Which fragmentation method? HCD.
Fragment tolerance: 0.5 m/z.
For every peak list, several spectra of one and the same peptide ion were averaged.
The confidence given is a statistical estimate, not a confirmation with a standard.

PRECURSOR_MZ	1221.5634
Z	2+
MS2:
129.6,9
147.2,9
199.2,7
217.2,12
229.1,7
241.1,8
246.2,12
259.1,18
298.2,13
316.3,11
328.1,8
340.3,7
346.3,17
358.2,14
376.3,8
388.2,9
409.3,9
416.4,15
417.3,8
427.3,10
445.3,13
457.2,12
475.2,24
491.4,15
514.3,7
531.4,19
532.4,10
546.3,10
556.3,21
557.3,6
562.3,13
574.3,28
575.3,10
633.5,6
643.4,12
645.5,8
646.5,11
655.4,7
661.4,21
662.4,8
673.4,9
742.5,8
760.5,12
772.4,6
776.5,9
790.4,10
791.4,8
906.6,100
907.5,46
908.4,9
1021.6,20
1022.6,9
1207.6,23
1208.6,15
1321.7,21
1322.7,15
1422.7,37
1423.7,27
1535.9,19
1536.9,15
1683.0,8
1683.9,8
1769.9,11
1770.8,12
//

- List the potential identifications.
  VSEEEVSFLTNGEDPYDDAVVK
Reliability: almost certain

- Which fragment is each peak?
  147.2 y1+
229.1 y2-NH3+
246.2 y2+
298.2 b3-H2O+
316.3 b3+
416.4 y4+
427.3 b4-H2O+
445.3 b4+
514.3 y5-NH3+
531.4 y5+
546.3 a5+
556.3 b5-H2O+
574.3 b5+
575.3 b5+ 13C
645.5 a6+
646.5 y6+
655.4 b6-H2O+
661.4 y12++
673.4 b6+
742.5 b7-H2O+
760.5 b7+
906.6 y8+
1021.6 y9+
1022.6 y9+ 13C
1207.6 y11+
1208.6 y11+ 13C
1321.7 y12+
1322.7 y12+ 13C
1422.7 y13+
1423.7 y13+ 13C
1535.9 y14+
1683.0 y15+
1683.9 y15+ 13C
1769.9 y16+
1770.8 y16+ 13C

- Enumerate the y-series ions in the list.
  y1, y2, y4, y5, y6, y8, y9, y11, y12, y13, y14, y15 and y16.